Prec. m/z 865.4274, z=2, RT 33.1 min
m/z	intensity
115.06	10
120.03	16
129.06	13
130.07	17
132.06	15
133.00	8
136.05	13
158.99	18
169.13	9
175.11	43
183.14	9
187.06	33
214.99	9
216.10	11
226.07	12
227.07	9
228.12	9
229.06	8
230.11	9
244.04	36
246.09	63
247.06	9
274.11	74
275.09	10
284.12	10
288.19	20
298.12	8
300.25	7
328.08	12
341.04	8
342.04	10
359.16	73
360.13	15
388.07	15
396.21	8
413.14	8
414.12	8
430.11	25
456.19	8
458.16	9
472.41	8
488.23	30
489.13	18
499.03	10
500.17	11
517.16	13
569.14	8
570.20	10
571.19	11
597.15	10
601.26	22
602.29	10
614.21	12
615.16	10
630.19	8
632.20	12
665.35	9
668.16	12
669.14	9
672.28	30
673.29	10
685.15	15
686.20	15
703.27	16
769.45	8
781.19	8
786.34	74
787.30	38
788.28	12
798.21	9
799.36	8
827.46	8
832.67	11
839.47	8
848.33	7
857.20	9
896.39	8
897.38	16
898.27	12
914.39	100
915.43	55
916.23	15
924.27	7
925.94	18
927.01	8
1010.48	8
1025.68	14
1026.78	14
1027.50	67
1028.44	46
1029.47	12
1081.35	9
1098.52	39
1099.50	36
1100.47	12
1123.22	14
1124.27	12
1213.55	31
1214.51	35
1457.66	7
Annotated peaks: y8 914.39, y7 786.34, b2 274.11, y3 359.16, y9 1027.50, a2 246.09, y8 iso1 915.43, y9 iso1 1028.44, y1 175.11, y10 1098.52, y7 iso1 787.30, y11 1213.55, y6 672.28, y4 488.23, y5 601.26, y2 288.19, Imm-W 158.99, y8-NH3 897.38, b6 703.27, b6-H2O 685.15, b3 388.07, b4 517.16, b5-H2O 614.21, y8-NH3 iso1 898.27, b5 632.20, b4-NH3 500.17, y5 iso1 602.29, b4-H2O 499.03, y6 iso1 673.29, b7-H2O 798.21, y8-H2O 896.39, y9-NH3 1010.48, y7-NH3 769.45
Best match: SWNEDALQNALEALR - 0.99
Chemical formula: C74H116N22O26
Share of listed intensity explained: 55%
Backbone bonds with an ion: 13 of 14
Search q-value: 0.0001
Source protein: Pipsqueak, isoform O (psq, A0A6M3Q7H0)
Residues: 764-778
Species: Drosophila melanogaster
Neutral mass: 1728.840 Da
Stretches of unproven order: S1-W2

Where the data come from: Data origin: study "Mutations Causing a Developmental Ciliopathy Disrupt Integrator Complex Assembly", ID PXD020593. The study's record names Drosophila melanogaster and Homo sapiens. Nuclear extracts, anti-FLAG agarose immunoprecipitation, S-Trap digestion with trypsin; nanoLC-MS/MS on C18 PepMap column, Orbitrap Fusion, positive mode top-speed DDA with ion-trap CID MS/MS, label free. Experimental condition: strain: S2. The protein sample was treated with trypsin for digestion. The instrument in this experiment was Orbitrap Fusion. Low-resolution MS/MS; allow 0.5 m/z on fragment masses.